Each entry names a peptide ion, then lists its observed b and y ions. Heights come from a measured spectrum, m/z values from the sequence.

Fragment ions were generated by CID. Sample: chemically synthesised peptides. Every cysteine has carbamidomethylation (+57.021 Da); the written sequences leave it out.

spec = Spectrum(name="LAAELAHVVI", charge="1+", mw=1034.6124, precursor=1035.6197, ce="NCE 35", peak_mz=[467.298,538.335,569.329,651.419,706.388,805.457,904.525,922.536], relInt=[3,1,2,1,23,100,61,3], label=["y(4)+","y(5)+","b(6)+","y(6)+","b(7)+","b(8)+","b(9)+","y(9)+"])

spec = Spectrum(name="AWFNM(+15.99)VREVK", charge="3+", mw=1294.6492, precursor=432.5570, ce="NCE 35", peak_mz=[246.181,258.124,389.218,405.192,446.239,519.774,525.745,612.813,630.393,765.339], relInt=[3,15,1,1,5,100,3,6,2,2], label=["y(2)+","b(2)+","y(6)++","b(3)+","y(7)++","y(8)++","b(8)++","y(9)++","y(5)+","b(6)+"])

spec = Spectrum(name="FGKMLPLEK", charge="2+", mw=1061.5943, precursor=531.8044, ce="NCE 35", peak_mz=[205.097,276.155,289.162,300.192,333.192,337.688,389.239,394.230,429.760,458.270,464.233,486.292,577.317,599.376,674.369,730.417,787.453,858.512,915.533,916.496], relInt=[2,8,2,1,14,1,4,1,70,54,30,72,42,54,3,100,20,9,8,37], label=["b(2)+","y(2)+","b(5)++","y(5)++","b(3)+","b(6)++","y(3)+","b(7)++","y(7)++","y(8)++","b(4)+","y(4)+","b(5)+","y(5)+","b(6)+","y(6)+","b(7)+","y(7)+","y(8)+","b(8)+"])

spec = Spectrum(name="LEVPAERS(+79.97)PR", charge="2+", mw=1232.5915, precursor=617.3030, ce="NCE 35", peak_mz=[175.119,243.134,272.172,342.202,398.222,439.170,446.705,496.240,510.292,530.247,560.761,595.271,639.335,795.351,892.404,962.434,991.472], relInt=[4,18,76,7,30,2,100,94,2,1,13,15,4,6,27,30,3], label=["y(1)+","b(2)+","y(2)+","b(3)+","b(7)++","y(3)+","y(7)++","y(8)++","b(5)+","b(9)++","y(9)++","y(4)+","b(6)+","y(6)+","y(7)+","b(8)+","y(8)+"])

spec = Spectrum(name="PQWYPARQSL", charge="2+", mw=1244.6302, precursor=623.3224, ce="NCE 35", peak_mz=[226.119,287.669,336.195,347.193,412.198,417.727,450.230,503.294,510.767,514.259,557.775,574.331,575.261,671.383,672.314,743.351,834.447,899.452,1020.526,1027.511,1114.543,1148.585], relInt=[26,1,2,1,21,4,3,7,4,14,72,15,37,100,27,6,49,5,75,3,1,2], label=["b(2)+","y(5)++","y(6)++","y(3)+","b(3)+","y(7)++","b(7)++","y(4)+","y(8)++","b(8)++","b(9)++","y(5)+","b(4)+","y(6)+","b(5)+","b(6)+","y(7)+","b(7)+","y(8)+","b(8)+","b(9)+","y(9)+"])

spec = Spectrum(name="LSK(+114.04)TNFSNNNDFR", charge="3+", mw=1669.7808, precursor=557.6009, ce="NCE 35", peak_mz=[175.119,201.123,322.187,329.680,333.154,390.175,403.214,433.691,437.214,443.261,446.730,503.751,507.225,544.309,551.257,560.773,614.771,617.794,658.352,665.300,675.308,735.840,748.842,779.343,805.420,866.375,892.452,1006.495,1013.444], relInt=[4,8,65,3,5,22,16,37,26,10,17,11,23,11,26,1,13,9,26,35,47,50,2,100,24,21,10,2,1], label=["y(1)+","b(2)+","y(2)+","b(5)++","y(5)++","y(6)++","b(6)++","y(7)++","y(3)+","b(3)+","b(7)++","b(8)++","y(8)++","b(4)+","y(4)+","b(9)++","y(10)++","b(10)++","b(5)+","y(5)+","b(11)++","y(11)++","b(12)++","y(6)+","b(6)+","y(7)+","b(7)+","b(8)+","y(8)+"])

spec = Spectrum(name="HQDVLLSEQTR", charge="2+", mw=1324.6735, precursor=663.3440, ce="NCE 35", peak_mz=[266.125,276.167,297.156,381.152,404.225,473.272,480.220,525.764,530.785,533.268,576.288,593.304,594.815,620.300,706.388,733.384,793.420,846.468,922.463,945.536,1050.521,1060.563,1151.569,1188.622], relInt=[21,5,1,15,12,2,17,1,2,21,6,28,16,70,33,56,6,56,6,49,7,100,5,36], label=["b(2)+","y(2)+","b(5)++","b(3)+","y(3)+","y(8)++","b(4)+","b(9)++","y(9)++","y(4)+","b(10)++","b(5)+","y(10)++","y(5)+","b(6)+","y(6)+","b(7)+","y(7)+","b(8)+","y(8)+","b(9)+","y(9)+","b(10)+","y(10)+"])

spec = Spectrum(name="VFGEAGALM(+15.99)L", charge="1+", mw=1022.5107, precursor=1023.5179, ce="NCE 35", peak_mz=[392.221,463.258,504.245,520.280,561.267,591.317,632.304,720.360,745.388,777.381,892.423,924.450], relInt=[4,3,2,12,3,21,25,4,75,36,100,6], label=["y(3)+","y(4)+","b(5)+","y(5)+","b(6)+","y(6)+","b(7)+","y(7)+","b(8)+","y(8)+","b(9)+","y(9)+"])

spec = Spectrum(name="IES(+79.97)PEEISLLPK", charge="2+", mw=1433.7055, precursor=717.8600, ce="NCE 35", peak_mz=[243.134,244.166,357.250,400.250,410.132,470.334,507.185,513.297,557.366,596.797,636.228,661.318,670.450,765.270,799.492,878.354,928.535,965.386,1025.588,1078.470,1191.554,1192.586,1288.607], relInt=[39,46,29,7,16,18,10,14,59,16,17,100,61,13,24,8,12,4,49,12,31,51,6], label=["b(2)+","y(2)+","y(3)+","y(7)++","b(3)+","y(4)+","b(4)+","y(9)++","y(5)+","y(10)++","b(5)+","y(11)++","y(6)+","b(6)+","y(7)+","b(7)+","y(8)+","b(8)+","y(9)+","b(9)+","b(10)+","y(10)+","b(11)+"])

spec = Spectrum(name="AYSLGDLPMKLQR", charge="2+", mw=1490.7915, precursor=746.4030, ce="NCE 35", peak_mz=[235.108,303.178,322.140,386.729,416.262,435.224,443.271,492.245,500.784,529.295,538.776,544.357,585.837,607.272,629.353,659.347,675.397,710.884,720.356,772.450,817.409,885.534,948.450,1000.561,1057.582,1170.666,1189.629,1257.698,1317.687], relInt=[5,10,16,5,19,3,14,6,3,20,13,11,43,23,96,3,23,5,15,100,3,46,3,11,32,4,4,3,1], label=["b(2)+","y(2)+","b(3)+","y(6)++","y(3)+","b(4)+","y(7)++","b(5)+","y(8)++","y(9)++","b(10)++","y(4)+","y(10)++","b(6)+","y(11)++","b(12)++","y(5)+","y(12)++","b(7)+","y(6)+","b(8)+","y(7)+","b(9)+","y(8)+","y(9)+","y(10)+","b(11)+","y(11)+","b(12)+"])

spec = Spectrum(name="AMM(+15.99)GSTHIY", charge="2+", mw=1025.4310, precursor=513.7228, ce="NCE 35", peak_mz=[182.081,203.085,295.165,350.120,366.644,407.142,412.684,423.186,432.224,478.204,494.174,533.272,595.221,620.304,677.325,732.280,824.361,845.364], relInt=[17,11,7,16,11,4,71,100,28,25,5,9,1,9,63,16,58,28], label=["y(1)+","b(2)+","y(2)+","b(3)+","b(7)++","b(4)+","y(7)++","b(8)++","y(3)+","y(8)++","b(5)+","y(4)+","b(6)+","y(5)+","y(6)+","b(7)+","y(7)+","b(8)+"])